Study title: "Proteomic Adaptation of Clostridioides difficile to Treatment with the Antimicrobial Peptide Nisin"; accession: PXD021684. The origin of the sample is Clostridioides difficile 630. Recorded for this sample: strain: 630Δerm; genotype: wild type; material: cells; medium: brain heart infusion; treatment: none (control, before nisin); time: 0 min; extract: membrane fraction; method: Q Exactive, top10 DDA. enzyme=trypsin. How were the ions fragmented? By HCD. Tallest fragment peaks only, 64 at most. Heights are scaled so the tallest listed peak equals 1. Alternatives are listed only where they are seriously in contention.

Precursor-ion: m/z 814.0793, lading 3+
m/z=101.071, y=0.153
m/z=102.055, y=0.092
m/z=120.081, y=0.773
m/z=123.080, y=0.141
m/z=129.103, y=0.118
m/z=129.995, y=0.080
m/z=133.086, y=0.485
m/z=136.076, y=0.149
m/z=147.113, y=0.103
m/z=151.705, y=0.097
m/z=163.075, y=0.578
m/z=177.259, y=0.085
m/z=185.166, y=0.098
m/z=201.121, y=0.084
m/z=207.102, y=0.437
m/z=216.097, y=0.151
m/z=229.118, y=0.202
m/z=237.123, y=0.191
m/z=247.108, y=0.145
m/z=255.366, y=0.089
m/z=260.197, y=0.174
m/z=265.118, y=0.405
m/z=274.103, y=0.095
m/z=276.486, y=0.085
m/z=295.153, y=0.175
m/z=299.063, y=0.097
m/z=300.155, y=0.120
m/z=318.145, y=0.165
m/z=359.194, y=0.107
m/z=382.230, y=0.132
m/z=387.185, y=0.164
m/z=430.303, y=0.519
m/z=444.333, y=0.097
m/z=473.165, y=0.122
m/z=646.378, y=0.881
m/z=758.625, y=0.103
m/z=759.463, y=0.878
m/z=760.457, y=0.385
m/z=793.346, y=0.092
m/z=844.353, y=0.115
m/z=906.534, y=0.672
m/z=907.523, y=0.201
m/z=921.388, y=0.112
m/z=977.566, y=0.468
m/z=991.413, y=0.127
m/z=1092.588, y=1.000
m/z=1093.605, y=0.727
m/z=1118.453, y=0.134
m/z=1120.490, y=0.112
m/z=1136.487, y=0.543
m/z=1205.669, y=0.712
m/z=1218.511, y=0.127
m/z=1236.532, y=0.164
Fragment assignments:
| m/z | ion |
|---|---|
| 101.071 | immonium Q |
| 102.055 | immonium E |
| 120.081 | immonium F |
| 129.103 | y1-H2O |
| 136.076 | immonium Y |
| 147.113 | y1 |
| 216.097 | internal-SQ |
| 229.118 | internal-LD |
| 237.123 | a2 |
| 247.108 | b2-H2O |
| 260.197 | y2 |
| 265.118 | b2 |
| 274.103 | internal-TDG |
| 300.155 | internal-ALD |
| 318.145 | b3-H2O |
| 387.185 | internal-LTDG |
| 430.303 | y4 |
| 473.165 | internal-DNNE |
| 646.378 | y6 |
| 759.463 | y7 |
| 906.534 | y8 |
| 921.388 | b8 |
| 977.566 | y9 |
| 991.413 | b9-NH3 |
| 1092.588 | y10 |
| 1136.487 | b10 |
| 1205.669 | y11 |
Peptide matches:
1. YTALDNNESQVIDAFLTDGLIK, 0.99
Modifications: none
Matched intensity: 65%
Bond coverage: 12 of 21
Protein match: ABC-type transport system, glycine betaine/carnitine/choline permease (opuCC, Q18A95)